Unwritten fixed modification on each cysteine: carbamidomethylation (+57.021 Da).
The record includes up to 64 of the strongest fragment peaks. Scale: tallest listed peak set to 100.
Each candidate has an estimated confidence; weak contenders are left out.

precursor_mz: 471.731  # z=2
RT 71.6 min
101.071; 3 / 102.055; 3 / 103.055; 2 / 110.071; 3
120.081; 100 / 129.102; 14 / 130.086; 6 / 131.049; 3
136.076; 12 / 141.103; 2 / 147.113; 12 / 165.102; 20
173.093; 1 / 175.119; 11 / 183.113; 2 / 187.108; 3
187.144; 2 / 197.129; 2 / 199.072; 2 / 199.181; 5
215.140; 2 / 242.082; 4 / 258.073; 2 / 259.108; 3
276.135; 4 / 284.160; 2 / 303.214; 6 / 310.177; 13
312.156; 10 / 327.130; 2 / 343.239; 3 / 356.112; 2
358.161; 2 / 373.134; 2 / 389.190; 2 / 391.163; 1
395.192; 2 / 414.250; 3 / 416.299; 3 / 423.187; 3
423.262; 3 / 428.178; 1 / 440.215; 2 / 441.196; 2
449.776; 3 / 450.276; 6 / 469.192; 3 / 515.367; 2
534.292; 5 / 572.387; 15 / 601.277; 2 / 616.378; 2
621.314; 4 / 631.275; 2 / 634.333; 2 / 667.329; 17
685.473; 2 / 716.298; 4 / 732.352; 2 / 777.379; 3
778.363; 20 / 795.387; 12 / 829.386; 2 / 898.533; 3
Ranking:
1. FQDT(fo)LYK, 0.90
Elemental formula: C44H63N9O14; Monoisotopic mass: 941.4494 Da; Protein match: Cytochrome b-c1 complex subunit 10, mitochondrial (QCR10, P37299); Location: 51-57; Taxon: Saccharomyces cerevisiae; Observed mass: 941.447 Da; Order not fixed by the main ion series: none
Ions assigned: 101.071 imm Q, 120.081 imm F, 129.102 y1-H2O, 130.086 y1-NH3, 136.076 imm Y, 147.113 y1, 259.108 b2-NH3, 276.135 b2, 310.177 y2, 358.161 internal-DT(fo)L, 373.134 internal-QDT(fo), 389.190 y6-H2O^2, 391.163 b3, 423.262 y3, 534.292 y4-H2O, 667.329 y5, 777.379 y6-H2O, 778.363 y6-NH3, 795.387 y6

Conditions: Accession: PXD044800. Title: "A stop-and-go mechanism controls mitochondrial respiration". Species sampled: Saccharomyces cerevisiae. Conditions of this sample: material: mitochondria. Proteolysis: trypsin. Spectra from Orbitrap Exploris 480.